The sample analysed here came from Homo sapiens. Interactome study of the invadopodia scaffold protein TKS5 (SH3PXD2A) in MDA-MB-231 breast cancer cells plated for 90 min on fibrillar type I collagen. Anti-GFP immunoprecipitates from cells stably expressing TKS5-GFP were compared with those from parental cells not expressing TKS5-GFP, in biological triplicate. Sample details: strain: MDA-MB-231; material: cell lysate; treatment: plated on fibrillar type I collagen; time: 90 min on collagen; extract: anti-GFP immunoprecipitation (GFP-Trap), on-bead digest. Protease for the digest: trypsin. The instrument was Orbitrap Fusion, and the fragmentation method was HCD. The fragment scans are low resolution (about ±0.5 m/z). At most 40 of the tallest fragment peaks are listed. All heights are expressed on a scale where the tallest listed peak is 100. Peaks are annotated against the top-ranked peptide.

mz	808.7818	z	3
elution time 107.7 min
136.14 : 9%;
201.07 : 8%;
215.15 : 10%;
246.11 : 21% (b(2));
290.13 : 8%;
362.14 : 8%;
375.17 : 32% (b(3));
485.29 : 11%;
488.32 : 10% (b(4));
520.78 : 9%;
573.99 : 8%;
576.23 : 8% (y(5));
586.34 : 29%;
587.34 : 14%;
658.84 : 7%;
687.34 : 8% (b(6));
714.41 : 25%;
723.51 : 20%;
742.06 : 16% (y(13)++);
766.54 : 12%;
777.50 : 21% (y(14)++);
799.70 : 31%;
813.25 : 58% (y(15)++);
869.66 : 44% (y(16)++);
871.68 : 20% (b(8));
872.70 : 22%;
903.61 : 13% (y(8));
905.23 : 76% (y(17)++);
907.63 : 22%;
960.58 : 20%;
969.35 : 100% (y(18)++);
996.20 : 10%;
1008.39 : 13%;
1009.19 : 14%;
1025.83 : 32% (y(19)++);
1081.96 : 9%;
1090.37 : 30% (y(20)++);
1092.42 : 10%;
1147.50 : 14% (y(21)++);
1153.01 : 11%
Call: MNEIQAIAARLPNVDLVLSQTK
How sure: 99%
Could also be: n/a
Modifications: none
Calculated mass: 2423.3206 Da
Backbone bonds with an ion: 11 of 21
Taxon: Homo sapiens
Measured neutral mass: 2423.324 Da
Stretches of unproven order: R10-V14, D15-V17, L18-K22